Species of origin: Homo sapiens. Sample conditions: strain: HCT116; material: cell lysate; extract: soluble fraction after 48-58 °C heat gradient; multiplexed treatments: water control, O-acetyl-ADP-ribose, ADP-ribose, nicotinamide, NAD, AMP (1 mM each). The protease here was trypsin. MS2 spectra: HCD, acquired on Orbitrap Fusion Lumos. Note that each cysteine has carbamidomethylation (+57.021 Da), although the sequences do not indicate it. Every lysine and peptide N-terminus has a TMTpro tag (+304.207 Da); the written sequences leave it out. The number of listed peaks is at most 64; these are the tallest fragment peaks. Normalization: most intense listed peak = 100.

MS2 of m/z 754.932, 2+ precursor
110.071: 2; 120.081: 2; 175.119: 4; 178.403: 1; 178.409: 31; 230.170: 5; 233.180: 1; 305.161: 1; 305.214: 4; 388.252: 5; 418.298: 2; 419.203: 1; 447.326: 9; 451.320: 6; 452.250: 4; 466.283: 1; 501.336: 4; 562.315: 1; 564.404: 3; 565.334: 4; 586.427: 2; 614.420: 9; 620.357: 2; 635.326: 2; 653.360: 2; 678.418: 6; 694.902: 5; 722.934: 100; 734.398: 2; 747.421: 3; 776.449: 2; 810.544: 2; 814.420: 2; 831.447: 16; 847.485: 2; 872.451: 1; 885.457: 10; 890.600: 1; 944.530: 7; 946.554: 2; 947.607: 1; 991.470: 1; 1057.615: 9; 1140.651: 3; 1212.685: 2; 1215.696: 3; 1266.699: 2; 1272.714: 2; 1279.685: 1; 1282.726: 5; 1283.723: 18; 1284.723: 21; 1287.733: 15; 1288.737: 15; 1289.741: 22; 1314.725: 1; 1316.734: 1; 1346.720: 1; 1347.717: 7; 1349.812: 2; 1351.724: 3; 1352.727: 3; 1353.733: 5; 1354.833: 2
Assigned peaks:
120.081: imm(F)
175.119: y1
305.161: y2-NH3
305.214: intact tag
419.203: y3-NH3
452.250: b1
501.336: b2-CH4SO
565.334: b2
614.420: b3-CH4SO
635.326: y6
678.418: b3
722.934: parent-CH4SO²⁺
734.398: y7
810.544: b5-CH4SO
814.420: y8-NH3
831.447: y8
944.530: y9
1057.615: y10
1316.734: b10-H2O
Shortlist:
  M(ox)ILPVGAANFR (prob. 0.90)
Modified residues: oxidation on M1
Elemental formula: C62[13C]7H114N16[15N]2O17S
Calculated monoisotopic mass: 1507.8506 Da
Cleavages seen: 6 of 10
Species: Homo sapiens
Neutral mass: 1507.849 Da